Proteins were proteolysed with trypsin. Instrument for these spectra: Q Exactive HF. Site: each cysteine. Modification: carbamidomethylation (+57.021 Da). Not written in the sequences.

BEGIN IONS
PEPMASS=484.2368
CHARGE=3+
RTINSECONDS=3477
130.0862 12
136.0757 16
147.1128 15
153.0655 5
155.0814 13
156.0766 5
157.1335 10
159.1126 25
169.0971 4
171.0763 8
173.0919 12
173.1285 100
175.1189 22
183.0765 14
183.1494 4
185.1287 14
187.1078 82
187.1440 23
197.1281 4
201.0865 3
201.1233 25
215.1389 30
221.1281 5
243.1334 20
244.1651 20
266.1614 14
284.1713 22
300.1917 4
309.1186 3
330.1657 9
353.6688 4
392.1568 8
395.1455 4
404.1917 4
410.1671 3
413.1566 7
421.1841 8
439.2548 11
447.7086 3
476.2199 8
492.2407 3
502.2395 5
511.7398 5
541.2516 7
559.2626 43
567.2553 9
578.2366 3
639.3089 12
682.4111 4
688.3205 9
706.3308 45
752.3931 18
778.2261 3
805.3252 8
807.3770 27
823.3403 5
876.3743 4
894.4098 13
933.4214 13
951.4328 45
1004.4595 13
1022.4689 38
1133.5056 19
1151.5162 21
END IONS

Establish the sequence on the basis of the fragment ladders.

A precursor at m/z 484.2368 with charge 3+ means a neutral mass of 1449.689 Da.

y series from the C-terminal end, starting value H2O + H+ (19.018):
y1 147.1128: +128.0950 = K
y2 284.1713: +137.0585 = H
y? 502.2395: +218.0682 = tentatively A + M(+15.99), or M + S, order unknown
y? 559.2626: +57.0231 = G
y? 706.3308: +147.0682 = F
y? 807.3770: +101.0462 = T
y? 894.4098: +87.0328 = S
y? 951.4328: +57.0230 = G
y? 1022.4689: +71.0361 = A
y? 1151.5162: +129.0473 = E
MH+ exceeds the last y ion by 299.18, corresponding to tentatively L/I + W, order unknown

b ions in order from the N-terminus, measured from a proton (1.007):
b2 187.1078: +186.1005 = tentatively S + V, order unknown
b3 300.1917: +113.0839 = L/I

These steps get as far as [186.1005]LEAGSTFG[218.0682]HK, leaving the gaps open. I and L are not distinguished.

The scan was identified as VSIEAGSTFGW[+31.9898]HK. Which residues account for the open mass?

186.1005: VS, 186.100 by calculation
218.0682: W[+31.9898], 218.069 by calculation
Whole peptide: calculated 1449.689 Da, measured 1449.689.

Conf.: highly likely
Peaks accounted for: 147.1128 [y1]; 284.1713 [y2]; 502.2395 [y3]; 559.2626 [y4]; 706.3308 [y5]; 353.6688 [y5++]; 807.3770 [y6]; 404.1917 [y6++]; 894.4098 [y7]; 447.7086 [y7++]; 951.4328 [y8]; 476.2199 [y8++]; 1022.4689 [y9]; 511.7398 [y9++]; 1151.5162 [y10]; 187.1078 [b2]; 300.1917 [b3]; 130.0862 [y1-NH3]; 266.1614 [y2-H2O]; 541.2516 [y4-H2O]; 933.4214 [y8-H2O]; 1004.4595 [y9-H2O]; 1133.5056 [y10-H2O]; 567.2553 [y10-H2O++]; 169.0971 [b2-H2O]; 159.1126 [a2]; 173.0919 [internal-EA-CO]; 173.1285 [internal-SI-CO]; 183.0765 [internal-EA-H2O]; 201.0865 [internal-EA]; 201.1233 [internal-SI]; 215.1389 [internal-IE-CO]; 243.1334 [internal-IE]; 330.1657 [internal-SIE]; 413.1566 [internal-GW[+31.9898]H]